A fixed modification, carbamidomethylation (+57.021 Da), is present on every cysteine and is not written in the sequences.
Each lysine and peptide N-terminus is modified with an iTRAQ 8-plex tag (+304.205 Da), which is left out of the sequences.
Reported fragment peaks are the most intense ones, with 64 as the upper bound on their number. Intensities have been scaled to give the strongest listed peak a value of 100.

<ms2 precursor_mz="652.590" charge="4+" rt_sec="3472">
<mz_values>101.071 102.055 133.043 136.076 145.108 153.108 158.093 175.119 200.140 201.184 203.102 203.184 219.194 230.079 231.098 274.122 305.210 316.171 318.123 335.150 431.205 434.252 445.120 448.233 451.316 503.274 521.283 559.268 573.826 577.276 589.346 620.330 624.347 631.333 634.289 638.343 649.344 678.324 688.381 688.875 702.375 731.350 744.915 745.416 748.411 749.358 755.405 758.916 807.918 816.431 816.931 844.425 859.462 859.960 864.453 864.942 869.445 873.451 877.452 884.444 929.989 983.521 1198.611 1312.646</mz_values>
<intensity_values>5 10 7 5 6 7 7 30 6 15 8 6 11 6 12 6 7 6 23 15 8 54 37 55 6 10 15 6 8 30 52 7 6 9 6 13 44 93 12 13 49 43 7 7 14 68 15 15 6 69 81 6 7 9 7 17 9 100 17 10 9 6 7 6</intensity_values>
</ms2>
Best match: ESQVELREQIDNLATELCR (confidence 99%)
PTMs: only the fixed ones
Monoisotopic mass: 2606.3277 Da
Explained intensity: 78%
Bonds covered: 17 of 18
Precursor neutral mass: 2606.331 Da
Stretches of unproven order: L6-R7
Peak labels: imm. Q (101.071), imm. E (102.055), imm. C(cam) (133.043), y1-NH3 (158.093), y1 (175.119), int(TE-CO) (203.102), int(DN) (230.079), int(TE) (231.098), int(LC) (274.122), tag ion (305.210), y2-NH3 (318.123), y2 (335.150), y3-NH3 (431.205), b1 (434.252), y3 (448.233), b2-H2O (503.274), b2 (521.283), y4-H2O (559.268), b7 2+ (573.826), y4 (577.276), b3-H2O (631.333), b8 2+ (638.343), b3 (649.344), y5 (678.324), b9 2+ (702.375), y12 2+ (731.350), b4 (748.411), y6 (749.358), b10 2+ (758.916), b11-NH3 2+ (807.918), b11 2+ (816.431), b11 2+ isotope (816.931), y7-H2O (844.425), b12-H2O 2+ (864.453), b12-NH3 2+ (864.942), b12 2+ (873.451), b5 (877.452), b13 2+ (929.989)

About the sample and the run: The sample comes from Rattus rattus. The sample: material: INS-1E insulinoma cells; strain: INS-1E. Digest: trypsin. The spectra come from LTQ Orbitrap Velos, and fragmentation was by HCD.